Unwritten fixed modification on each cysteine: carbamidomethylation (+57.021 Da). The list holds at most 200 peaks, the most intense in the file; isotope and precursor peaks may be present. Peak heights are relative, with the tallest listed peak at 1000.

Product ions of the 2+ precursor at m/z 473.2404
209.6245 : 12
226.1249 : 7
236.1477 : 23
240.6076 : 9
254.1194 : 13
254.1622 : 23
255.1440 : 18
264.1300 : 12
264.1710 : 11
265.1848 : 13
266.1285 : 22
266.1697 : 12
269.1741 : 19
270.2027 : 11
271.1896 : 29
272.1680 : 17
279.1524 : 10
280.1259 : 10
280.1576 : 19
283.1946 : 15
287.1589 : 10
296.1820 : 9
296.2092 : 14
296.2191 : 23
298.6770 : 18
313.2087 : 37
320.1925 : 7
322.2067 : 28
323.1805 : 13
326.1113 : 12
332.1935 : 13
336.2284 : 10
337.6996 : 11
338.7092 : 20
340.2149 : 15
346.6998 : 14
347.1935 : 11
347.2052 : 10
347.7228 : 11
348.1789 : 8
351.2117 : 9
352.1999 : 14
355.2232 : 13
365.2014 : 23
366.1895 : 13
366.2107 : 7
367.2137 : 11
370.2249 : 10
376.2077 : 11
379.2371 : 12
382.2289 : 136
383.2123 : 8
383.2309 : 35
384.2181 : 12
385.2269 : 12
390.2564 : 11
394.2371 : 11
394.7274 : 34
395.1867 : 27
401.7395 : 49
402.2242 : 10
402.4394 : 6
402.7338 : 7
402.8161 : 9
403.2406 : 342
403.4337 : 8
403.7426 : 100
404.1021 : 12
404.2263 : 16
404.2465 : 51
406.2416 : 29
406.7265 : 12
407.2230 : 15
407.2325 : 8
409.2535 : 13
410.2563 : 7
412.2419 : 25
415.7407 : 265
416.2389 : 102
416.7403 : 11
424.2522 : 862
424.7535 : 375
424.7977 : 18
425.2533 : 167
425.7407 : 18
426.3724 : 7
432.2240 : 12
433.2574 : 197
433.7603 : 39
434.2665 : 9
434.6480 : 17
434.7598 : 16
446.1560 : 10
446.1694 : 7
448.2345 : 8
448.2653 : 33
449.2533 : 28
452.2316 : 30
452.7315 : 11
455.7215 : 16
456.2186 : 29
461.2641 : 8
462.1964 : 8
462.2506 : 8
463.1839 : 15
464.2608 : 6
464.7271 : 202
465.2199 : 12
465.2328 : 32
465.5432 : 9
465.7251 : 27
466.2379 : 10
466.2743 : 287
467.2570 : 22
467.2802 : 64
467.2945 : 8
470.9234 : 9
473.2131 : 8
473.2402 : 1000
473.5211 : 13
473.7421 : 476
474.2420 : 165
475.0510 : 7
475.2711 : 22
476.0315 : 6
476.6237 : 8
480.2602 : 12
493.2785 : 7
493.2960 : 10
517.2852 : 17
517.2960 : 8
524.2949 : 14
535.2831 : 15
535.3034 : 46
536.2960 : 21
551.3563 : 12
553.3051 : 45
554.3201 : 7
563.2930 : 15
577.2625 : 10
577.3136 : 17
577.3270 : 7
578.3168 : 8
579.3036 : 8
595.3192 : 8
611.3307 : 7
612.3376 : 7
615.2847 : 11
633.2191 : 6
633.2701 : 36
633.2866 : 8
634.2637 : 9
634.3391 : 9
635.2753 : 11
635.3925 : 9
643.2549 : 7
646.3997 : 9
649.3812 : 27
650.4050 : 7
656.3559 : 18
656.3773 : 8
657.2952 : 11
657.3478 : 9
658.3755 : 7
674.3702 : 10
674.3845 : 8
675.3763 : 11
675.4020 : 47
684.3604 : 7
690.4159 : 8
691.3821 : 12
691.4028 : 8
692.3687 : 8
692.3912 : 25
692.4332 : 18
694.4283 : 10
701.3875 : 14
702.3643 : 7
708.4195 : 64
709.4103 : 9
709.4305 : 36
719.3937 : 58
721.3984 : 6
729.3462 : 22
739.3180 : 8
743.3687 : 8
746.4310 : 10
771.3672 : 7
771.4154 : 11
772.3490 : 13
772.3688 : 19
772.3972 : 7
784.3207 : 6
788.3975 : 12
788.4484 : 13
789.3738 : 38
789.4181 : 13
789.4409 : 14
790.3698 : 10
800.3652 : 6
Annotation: y2 at 272.1680, y4 at 466.2743, y5 at 633.2701, y6 at 789.3738, y6^2 at 395.1867, b2 at 313.2087, b4 at 577.2625, b6 at 771.3672, y2-NH3 at 255.1440, y3-H2O at 351.2117, y3-NH3 at 352.1999, y4-H2O at 448.2653, y4-NH3 at 449.2533, y5-H3PO4 at 535.3034, y6-H3PO4 at 691.4028, y6-NH3 at 772.3490, b2-NH3 at 296.1820, b3-H3PO4 at 382.2289, b3-H2O at 462.1964, b3-NH3 at 463.1839, b4-H2O^2 at 280.1259, a6 at 743.3687, precursor-H3PO4^2 at 424.2522, precursor-NH3^2 at 464.7271, precursor^2 at 473.2402, b3-H3PO4+i at 383.2309, precursor-H3PO4^2+i at 424.7535, precursor-H3PO4^2+2i at 425.2533, precursor-NH3^2+i at 465.2328, y4+i at 467.2802, precursor^2+i at 473.7421, precursor^2+2i at 474.2420
Peptide call: RRS[+79.9663]PPPR, 95%
Formula: C36H65N16O12P
Monoisotopic mass: 944.4705 Da
Backbone bonds with an ion: 6 of 6
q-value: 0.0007

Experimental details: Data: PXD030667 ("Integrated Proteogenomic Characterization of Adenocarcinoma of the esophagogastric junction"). The sample under study is from Homo sapiens. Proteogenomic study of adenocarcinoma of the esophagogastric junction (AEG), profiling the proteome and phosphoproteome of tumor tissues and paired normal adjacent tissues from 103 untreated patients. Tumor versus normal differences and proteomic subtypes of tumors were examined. The proteins underwent trypsin digestion. Which instrument? autoflex.